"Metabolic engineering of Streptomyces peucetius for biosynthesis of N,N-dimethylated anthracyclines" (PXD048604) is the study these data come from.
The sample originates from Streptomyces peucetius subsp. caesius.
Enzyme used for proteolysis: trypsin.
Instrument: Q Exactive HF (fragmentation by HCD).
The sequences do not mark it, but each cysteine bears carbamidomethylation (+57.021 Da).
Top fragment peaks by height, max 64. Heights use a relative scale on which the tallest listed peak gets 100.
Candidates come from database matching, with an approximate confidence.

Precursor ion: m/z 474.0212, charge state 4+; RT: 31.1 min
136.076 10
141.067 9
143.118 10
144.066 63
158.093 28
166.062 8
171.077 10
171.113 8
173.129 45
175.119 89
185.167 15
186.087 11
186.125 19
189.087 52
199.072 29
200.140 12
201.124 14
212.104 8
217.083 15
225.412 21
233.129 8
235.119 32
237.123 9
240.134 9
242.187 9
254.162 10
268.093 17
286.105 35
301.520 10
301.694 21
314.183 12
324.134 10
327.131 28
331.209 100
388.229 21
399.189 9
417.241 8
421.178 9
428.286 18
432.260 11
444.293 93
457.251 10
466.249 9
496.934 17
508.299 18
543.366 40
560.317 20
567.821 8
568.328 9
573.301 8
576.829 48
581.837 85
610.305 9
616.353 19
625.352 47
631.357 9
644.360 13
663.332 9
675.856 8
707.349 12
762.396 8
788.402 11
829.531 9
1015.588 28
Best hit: DTSLKVPHGETGKVIGVR (99%)
Mods: none
Chemical formula: C82H141N25O26
Calculated monoisotopic mass: 1892.0480 Da
Bond coverage: 9 of 17
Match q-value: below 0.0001
Protein match: DNA-directed RNA polymerase subunit beta (rpoB, A0ABY6IC83)
Location: 820-837
Protein's organism: Streptomyces peucetius
Measured neutral mass: 1892.056 Da
Annotated peaks: 175.119 (y1+) | 331.209 (y3+) | 444.293 (y4+) | 543.366 (y5+) | 829.531 (y8+) | 1015.588 (y10+) | 508.299 (y10++) | 576.829 (y11++) | 625.352 (y12++) | 417.241 (y12+++) | 217.083 (b2+) | 644.360 (b6+) | 675.856 (b13++) | 158.093 (y1-NH3+) | 314.183 (y3-NH3+) | 567.821 (y11-H2O++) | 616.353 (y12-H2O++) | 199.072 (b2-H2O+) | 286.105 (b3-H2O+) | 399.189 (b4-H2O+) | 189.087 (a2+) | 143.118 (int. IG-CO) | 171.113 (int. IG) | 173.129 (int. SL-CO) | 186.125 (int. GK) | 201.124 (int. SL) | 235.119 (int. PH) | 242.187 (int. LK) | 428.286 (int. SLKV) | 568.328 (y11-H2O++ iso1)